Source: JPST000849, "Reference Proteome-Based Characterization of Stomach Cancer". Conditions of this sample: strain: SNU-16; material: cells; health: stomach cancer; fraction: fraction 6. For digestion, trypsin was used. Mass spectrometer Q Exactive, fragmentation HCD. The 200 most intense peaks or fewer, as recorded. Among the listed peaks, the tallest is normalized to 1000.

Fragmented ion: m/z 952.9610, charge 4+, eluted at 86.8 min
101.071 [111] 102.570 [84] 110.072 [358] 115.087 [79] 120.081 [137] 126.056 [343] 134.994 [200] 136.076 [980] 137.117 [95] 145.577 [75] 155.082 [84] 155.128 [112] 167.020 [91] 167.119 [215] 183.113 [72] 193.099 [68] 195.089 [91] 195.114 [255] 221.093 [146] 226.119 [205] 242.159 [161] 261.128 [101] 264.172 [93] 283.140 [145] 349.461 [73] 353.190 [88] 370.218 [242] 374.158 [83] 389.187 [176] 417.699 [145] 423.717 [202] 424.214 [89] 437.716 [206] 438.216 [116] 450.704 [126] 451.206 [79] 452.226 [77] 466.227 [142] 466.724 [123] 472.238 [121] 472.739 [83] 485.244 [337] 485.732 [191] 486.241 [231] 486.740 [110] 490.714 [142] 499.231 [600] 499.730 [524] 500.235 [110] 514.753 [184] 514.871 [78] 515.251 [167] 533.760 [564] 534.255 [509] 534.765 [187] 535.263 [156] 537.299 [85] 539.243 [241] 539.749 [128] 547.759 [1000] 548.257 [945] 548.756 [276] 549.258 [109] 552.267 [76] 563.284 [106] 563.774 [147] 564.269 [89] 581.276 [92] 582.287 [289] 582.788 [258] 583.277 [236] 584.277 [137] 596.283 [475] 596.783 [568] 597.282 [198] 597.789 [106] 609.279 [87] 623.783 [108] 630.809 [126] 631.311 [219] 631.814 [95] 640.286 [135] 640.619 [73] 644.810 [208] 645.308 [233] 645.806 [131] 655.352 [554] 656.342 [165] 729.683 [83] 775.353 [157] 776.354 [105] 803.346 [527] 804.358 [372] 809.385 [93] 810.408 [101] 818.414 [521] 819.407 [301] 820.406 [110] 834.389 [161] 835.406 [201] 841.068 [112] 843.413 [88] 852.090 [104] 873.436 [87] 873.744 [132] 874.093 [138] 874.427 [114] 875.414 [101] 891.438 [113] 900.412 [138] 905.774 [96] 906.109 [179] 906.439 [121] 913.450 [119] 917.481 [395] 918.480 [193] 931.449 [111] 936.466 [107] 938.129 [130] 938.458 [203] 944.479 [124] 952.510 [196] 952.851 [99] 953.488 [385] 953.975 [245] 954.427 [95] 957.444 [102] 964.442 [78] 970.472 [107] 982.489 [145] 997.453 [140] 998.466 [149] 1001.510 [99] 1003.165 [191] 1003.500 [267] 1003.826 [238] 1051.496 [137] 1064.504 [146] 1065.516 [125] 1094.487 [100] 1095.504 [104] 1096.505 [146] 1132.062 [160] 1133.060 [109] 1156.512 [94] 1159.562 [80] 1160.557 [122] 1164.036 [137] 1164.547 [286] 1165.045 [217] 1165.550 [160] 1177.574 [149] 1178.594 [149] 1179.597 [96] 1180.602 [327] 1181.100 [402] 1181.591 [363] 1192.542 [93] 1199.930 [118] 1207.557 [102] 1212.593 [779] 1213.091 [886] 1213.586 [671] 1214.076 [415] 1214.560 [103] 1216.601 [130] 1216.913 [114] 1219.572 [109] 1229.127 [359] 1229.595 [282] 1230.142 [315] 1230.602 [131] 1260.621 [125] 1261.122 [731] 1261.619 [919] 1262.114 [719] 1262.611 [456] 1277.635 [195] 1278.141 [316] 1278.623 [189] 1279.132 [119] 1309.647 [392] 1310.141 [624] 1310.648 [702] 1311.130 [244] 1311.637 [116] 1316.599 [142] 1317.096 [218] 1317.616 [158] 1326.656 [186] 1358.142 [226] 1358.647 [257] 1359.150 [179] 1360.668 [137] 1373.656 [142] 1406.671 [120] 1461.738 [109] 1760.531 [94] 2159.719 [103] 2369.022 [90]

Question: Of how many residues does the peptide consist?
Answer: Its length is 35 residues.

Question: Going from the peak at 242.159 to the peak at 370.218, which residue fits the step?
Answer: Gap of 128.059 observed, consistent with residue mass 128.059 for glutamine (Q).

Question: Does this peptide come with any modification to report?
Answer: Yes, oxidation on M27 and a heavy SILAC label on K35.

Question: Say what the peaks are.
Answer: 155.13 (y1), 242.16 (y2), 370.22 (y3), 485.24 (y4), 655.35 (y6), 818.41 (y7), 917.48 (y8), 1064.50 (y9), 1164.04 (y21 2+), 1212.59 (y22 2+), 1261.12 (y23 2+), 841.07 (y23 3+), 1309.65 (y24 2+), 873.44 (y24 3+), 1358.14 (y25 2+), 905.77 (y25 3+), 1406.67 (y26 2+), 938.13 (y26 3+), 970.47 (y27 3+), 1164.55 (y32 3+), 221.09 (b2), 803.35 (b7), 900.41 (b8), 450.70 (b8 2+), 997.45 (b9), 499.23 (b9 2+), 1094.49 (b10), 547.76 (b10 2+), 596.28 (b11 2+), 644.81 (b12 2+), 1316.60 (b25 2+), 137.12 (y1-H2O), 353.19 (y3-NH3), 1160.56 (y10-NH3), 1132.06 (y21-CH4SO 2+), 1277.64 (y24-CH4SO 2+), 490.71 (b9-NH3 2+), 539.24 (b10-NH3 2+), 193.10 (a2), 775.35 (a7), 155.08 (GP internal), 167.12 (PP-CO internal), 195.09 (GH internal), 195.11 (PP internal), 226.12 (PQ internal), 261.13 (LM[Oxidation] internal), 283.14 (GPQ internal), 101.07 (immonium Q), 110.07 (immonium H), 136.08 (immonium Y), 451.21 (b8 2+ iso1), 499.73 (b9 2+ iso1), 500.24 (b9 2+ iso2), 539.75 (b10-NH3 2+ iso1), 548.26 (b10 2+ iso1), 548.76 (b10 2+ iso2), 549.26 (b10 2+ iso3), 596.78 (b11 2+ iso1), 597.28 (b11 2+ iso2), 597.79 (b11 2+ iso3), 645.31 (b12 2+ iso1), 645.81 (b12 2+ iso2), 776.35 (a7 iso1), 906.11 (y25 3+ iso1), 906.44 (y25 3+ iso2), 918.48 (y8 iso1), 938.46 (y26 3+ iso1), 1065.52 (y9 iso1), 1213.09 (y22 2+ iso1), 1213.59 (y22 2+ iso2), 1261.62 (y23 2+ iso1), 1262.11 (y23 2+ iso2), 1262.61 (y23 2+ iso3), 1278.14 (y24-CH4SO 2+ iso1), 1310.14 (y24 2+ iso1), 1310.65 (y24 2+ iso2), 1317.10 (b25 2+ iso1), 1358.65 (y25 2+ iso1), 1359.15 (y25 2+ iso2)

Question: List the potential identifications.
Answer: YGPQYGHPPPPPPPPEYGPHADSPVLM[Oxidation]VYGLDQSK[Label:13C(6)15N(2)]
Reliability: 99%
Next best: none close

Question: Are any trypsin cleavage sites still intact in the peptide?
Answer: No site was missed.